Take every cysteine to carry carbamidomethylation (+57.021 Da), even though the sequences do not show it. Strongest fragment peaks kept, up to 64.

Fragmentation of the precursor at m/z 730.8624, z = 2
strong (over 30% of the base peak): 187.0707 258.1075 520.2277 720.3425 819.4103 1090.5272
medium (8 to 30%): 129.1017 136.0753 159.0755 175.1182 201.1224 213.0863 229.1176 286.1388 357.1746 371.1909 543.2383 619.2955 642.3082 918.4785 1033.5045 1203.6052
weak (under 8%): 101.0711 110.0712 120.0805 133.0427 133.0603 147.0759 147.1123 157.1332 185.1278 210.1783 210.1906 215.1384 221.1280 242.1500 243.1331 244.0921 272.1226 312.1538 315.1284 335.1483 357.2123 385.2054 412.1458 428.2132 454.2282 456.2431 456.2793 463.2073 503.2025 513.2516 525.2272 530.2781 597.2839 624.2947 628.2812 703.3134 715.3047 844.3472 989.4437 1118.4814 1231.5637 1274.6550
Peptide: DAALGDVVTVGQCR (prob. 99%)
Share of listed intensity explained: 80%
Backbone bonds with an ion: 12 of 13
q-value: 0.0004
Protein match: Small ribosomal subunit protein uS17 (LOC116298382, A0A6P8ICF9)
Location: 118-131
Observed mass: 1459.710 Da
Assignments: 1090.5272 is y10+, 258.1075 is b3+, 819.4103 is y7+, 720.3425 is y6+, 187.0707 is b2+, 520.2277 is y4+, 918.4785 is y8+, 1033.5045 is y9+, 619.2955 is y5+, 1203.6052 is y11+, 371.1909 is b4+, 201.1224 is int(VT), 175.1182 is y1+, 286.1388 is int(LGD), 642.3082 is b7+, 159.0755 is a2+, 543.2383 is b6+, 357.1746 is int(ALGD), 101.0711 is Q immonium, 133.0427 is C(cam) immonium, 157.1332 is int(AL-CO), 385.2054 is int(LGDV), 428.2132 is b5+, 335.1483 is y2+, 357.2123 is int(VTVG), 463.2073 is y3+, 503.2025 is y4-NH3+, 525.2272 is b6-H2O+, 242.1500 is int(ALG), 624.2947 is b7-H2O+, 185.1278 is int(AL), 272.1226 is int(GDV), 1274.6550 is y12+, 703.3134 is y6-NH3+

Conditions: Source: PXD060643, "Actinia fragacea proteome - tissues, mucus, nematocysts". Biological source: Actinia fragacea. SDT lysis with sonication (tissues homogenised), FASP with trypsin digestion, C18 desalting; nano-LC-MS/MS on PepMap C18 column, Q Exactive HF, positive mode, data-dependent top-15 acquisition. Recorded for this sample: extract: SDT buffer protein extract, trypsin digest. enzyme=trypsin. Instrument of acquisition: Q Exactive HF.